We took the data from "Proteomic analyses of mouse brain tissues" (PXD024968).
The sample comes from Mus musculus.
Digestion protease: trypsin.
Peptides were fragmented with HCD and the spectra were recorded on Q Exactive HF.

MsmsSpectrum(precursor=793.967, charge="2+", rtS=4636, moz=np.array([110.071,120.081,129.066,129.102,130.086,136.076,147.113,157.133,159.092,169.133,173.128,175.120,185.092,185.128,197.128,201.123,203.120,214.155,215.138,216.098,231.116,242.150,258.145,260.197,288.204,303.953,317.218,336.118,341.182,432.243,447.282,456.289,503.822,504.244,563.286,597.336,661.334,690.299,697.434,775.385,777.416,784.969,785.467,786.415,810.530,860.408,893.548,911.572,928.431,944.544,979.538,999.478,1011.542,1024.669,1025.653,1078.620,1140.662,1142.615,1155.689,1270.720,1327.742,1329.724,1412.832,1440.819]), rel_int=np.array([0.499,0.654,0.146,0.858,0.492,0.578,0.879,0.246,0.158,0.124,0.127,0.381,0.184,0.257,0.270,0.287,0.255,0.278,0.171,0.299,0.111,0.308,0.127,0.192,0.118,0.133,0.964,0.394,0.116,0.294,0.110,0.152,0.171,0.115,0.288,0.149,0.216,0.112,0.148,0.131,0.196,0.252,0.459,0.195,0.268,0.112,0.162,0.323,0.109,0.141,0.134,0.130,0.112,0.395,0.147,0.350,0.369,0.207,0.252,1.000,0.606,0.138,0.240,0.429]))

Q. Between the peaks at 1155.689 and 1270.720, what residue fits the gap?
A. Gap 115.031: aspartate (D), residue mass 115.027.

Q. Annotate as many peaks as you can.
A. 129.102: y1-H2O, 130.086: y1-NH3, 147.113: y1, 197.128: internal LT-H2O, 214.155: internal QL-CO, 215.138: internal LT, 216.098: internal SQ, 242.150: internal QL, 260.197: y2, 317.218: y3, 432.243: y4, 447.282: b8-H2O^2, 456.289: b4, 503.822: b9-H2O^2, 563.286: y5, 697.434: b6, 777.416: y7, 784.969: prec-H2O^2, 785.467: prec-H2O^2+i, 893.548: b8-H2O, 911.572: b8, 1155.689: b10, 1270.720: b11, 1327.742: b12, 1412.832: y13-H2O, 1440.819: b13

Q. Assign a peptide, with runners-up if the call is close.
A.
* RIVSQLLTLMDGLK (0.99)

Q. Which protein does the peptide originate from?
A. Transitional endoplasmic reticulum ATPase (Vcp, Q01853), residues 323 to 336.